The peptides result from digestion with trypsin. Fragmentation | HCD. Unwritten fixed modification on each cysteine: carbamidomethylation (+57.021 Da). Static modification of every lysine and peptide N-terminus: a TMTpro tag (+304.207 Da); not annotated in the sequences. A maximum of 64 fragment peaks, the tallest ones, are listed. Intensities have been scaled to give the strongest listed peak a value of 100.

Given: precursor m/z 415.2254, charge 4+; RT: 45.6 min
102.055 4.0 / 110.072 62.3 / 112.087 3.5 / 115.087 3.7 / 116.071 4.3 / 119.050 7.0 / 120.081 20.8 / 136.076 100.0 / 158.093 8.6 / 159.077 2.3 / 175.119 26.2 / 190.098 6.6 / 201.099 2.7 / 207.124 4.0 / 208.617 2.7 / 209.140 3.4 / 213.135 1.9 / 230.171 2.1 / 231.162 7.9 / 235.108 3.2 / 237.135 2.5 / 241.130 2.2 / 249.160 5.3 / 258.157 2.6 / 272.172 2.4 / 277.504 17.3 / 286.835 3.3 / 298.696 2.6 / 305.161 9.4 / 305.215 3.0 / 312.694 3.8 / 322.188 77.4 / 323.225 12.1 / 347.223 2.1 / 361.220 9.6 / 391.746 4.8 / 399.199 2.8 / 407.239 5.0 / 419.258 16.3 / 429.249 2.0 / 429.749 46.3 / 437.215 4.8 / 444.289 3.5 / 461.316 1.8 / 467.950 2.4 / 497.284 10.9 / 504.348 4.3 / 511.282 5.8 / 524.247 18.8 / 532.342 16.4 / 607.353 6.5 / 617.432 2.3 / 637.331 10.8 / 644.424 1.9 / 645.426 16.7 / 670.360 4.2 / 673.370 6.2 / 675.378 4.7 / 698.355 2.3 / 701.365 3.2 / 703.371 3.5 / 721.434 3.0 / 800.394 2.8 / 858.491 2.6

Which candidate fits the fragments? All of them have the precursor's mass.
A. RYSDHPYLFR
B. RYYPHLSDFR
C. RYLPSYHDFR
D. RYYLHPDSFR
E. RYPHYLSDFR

Option: E; peptide: RYPHYLSDFR. How many b and y ions does each candidate match? 5 for A, 9 for B, 6 for C, 6 for D and 15 for E.

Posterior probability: 99%
Peaks accounted for: {"110.072": "immonium H", "112.087": "immonium R-NH3", "120.081": "immonium F", "136.076": "immonium Y", "158.093": "y1-NH3", "175.119": "y1", "231.162": "b1²⁺", "286.835": "b4³⁺", "305.161": "y2-NH3", "305.215": "cleaved tag", "312.694": "b2²⁺", "322.188": "y2", "361.220": "b3²⁺", "429.749": "b4²⁺", "437.215": "y3", "461.316": "b1", "511.282": "b5²⁺", "524.247": "y4", "607.353": "b2-NH3", "637.331": "y5", "721.434": "b3", "800.394": "y6", "858.491": "b4"}